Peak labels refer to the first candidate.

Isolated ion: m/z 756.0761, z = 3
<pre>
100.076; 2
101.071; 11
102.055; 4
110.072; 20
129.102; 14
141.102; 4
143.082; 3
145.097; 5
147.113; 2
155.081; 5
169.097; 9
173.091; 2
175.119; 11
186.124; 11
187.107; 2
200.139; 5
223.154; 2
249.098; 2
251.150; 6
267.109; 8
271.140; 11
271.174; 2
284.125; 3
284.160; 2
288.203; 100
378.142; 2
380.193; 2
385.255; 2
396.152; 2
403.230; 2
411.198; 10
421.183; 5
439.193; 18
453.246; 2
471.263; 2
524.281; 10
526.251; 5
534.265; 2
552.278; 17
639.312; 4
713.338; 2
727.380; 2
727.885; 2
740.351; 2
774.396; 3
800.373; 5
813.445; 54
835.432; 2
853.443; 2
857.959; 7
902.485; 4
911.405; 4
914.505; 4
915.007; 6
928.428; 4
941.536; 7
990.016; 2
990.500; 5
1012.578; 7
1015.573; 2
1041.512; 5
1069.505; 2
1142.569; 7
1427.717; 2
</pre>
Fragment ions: E immonium 102.055, H immonium 110.072, internal-PA-CO 141.102, a2 145.097, b2-H2O 155.081, internal-PA 169.097, b2 173.091, y1 175.119, internal-AK 200.139, internal-HL-CO 223.154, internal-EH-H2O 249.098, internal-HL 251.150, internal-EH 267.109, y2-NH3 271.174, b3-H2O 284.125, y2 288.203, internal-EHL 380.193, internal-K[Carbamidomethyl]AK 385.255, y3 403.230, a4 411.198, b4-H2O 421.183, b4 439.193, a5 524.281, b10-H2O++ 526.251, b5-H2O 534.265, b5 552.278, b6 639.312, b13++ 727.380, b13++ isotope 727.885, b7 740.351, y7 813.445, b8-H2O 835.432, b8 853.443, y15++ 857.959, y16++ 914.505, y16++ isotope 915.007, y8 941.536, b18++ 990.016, y9 1012.578, b10 1069.505
Top hit: ATEHLSTLSEK[Carbamidomethyl]AKPALEDLR
Estimated probability: 0.75
Also possible: ATEHLSTLSE[Carbamidomethyl]KAKPALEDLR (confidence 0.15)
Species: Homo sapiens

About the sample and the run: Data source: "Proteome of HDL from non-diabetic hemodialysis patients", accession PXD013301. Species: Homo sapiens. Sample conditions: material: HDL from plasma; clinical group: hemodialysis, non-diabetic. Proteolytic enzyme: trypsin. Run on Q Exactive.